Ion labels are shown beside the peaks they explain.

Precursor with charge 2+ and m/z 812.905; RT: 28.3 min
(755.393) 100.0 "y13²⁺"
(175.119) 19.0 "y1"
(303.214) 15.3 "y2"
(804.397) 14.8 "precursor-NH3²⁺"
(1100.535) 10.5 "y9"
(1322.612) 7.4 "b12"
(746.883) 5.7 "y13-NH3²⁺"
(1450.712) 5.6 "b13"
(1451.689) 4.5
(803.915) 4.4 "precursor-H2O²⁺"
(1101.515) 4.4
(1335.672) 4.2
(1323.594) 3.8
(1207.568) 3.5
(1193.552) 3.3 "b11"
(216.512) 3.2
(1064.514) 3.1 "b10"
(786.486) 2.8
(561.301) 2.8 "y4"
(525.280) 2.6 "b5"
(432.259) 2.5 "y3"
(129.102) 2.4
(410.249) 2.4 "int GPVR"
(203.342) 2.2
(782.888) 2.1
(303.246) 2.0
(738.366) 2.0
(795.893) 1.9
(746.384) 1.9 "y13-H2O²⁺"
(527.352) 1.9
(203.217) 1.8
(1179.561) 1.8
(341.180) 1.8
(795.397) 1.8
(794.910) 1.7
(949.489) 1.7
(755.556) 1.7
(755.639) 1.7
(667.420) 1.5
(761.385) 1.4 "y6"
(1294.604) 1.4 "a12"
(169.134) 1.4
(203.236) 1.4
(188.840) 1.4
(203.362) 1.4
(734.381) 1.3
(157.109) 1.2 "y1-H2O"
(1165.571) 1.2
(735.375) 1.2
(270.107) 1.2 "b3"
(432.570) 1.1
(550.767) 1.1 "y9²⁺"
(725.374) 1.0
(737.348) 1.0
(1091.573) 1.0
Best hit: DGPVRPQNAEEEKR
Chance of being right: 99%
Mods: none; Molecular formula: C66H109N23O25; Calculated monoisotopic mass: 1623.7965 Da; Bonds covered: 8 of 13; Protein match: Zinc transporter SLC39A7 (SLC39A7, Q92504); Protein positions: 298-311; Taxon: Homo sapiens; Observed mass: 1623.795 Da

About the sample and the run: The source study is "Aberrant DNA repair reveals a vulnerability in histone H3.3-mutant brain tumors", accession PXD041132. Sample species: Homo sapiens. Sample details: strain: U2OS; material: cells (histone gel bands from total extract). enzyme=trypsin. Tandem mass spectra were obtained on Q Exactive HF by means of HCD fragmentation.